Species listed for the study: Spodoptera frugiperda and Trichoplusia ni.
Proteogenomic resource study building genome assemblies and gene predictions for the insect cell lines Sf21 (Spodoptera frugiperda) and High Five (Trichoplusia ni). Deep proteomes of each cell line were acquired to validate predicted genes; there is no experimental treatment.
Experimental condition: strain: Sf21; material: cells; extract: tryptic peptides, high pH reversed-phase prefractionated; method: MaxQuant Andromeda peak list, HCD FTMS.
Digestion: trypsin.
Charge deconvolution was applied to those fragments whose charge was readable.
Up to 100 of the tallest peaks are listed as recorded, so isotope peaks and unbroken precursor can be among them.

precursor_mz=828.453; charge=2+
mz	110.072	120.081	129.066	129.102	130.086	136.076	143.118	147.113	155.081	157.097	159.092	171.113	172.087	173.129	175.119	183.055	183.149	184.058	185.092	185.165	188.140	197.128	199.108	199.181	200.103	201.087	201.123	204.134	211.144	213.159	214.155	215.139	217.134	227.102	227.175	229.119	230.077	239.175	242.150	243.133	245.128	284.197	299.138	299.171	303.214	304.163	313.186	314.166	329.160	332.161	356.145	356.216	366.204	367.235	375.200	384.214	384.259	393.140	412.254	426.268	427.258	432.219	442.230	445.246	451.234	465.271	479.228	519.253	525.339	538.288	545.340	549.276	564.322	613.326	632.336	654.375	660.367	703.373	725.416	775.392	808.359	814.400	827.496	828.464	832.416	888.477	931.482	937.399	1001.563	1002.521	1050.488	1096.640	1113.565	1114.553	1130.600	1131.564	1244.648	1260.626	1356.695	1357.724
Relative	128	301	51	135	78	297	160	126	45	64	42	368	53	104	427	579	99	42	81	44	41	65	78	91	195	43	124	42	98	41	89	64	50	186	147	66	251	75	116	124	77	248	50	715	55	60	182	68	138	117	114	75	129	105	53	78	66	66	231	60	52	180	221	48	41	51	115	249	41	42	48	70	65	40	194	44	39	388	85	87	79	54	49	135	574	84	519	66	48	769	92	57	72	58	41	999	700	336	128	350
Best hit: VAQLLEAVEALSGAER
Confidence: 0.99
PTMs: none
Matched intensity: 58%
Cleavages seen: 14 of 15
Measured neutral mass: 1654.891 Da
What each peak is:
129.066  internal GA
143.118  a2
171.113  b2
173.129  internal LS-CO
175.119  y1
199.181  internal LL-CO
200.103  internal AQ
201.087  internal EA
201.123  internal LS
214.155  internal QL-CO
215.139  internal LE-CO
227.175  internal LL
229.119  internal VE
242.150  internal QL
243.133  internal LE
299.171  b3
304.163  y2
313.186  internal AQL
356.216  internal LLE
375.200  y3
384.259  a4
412.254  b4
426.268  internal AQLL
427.258  internal LLEA
432.219  y4
519.253  y5
525.339  b5
632.336  y6
654.375  b6
703.373  y7
725.416  b7
814.400  y8-H2O
832.416  y8
931.482  y9
1002.521  y10
1131.564  y11
1244.648  y12
1357.724  y13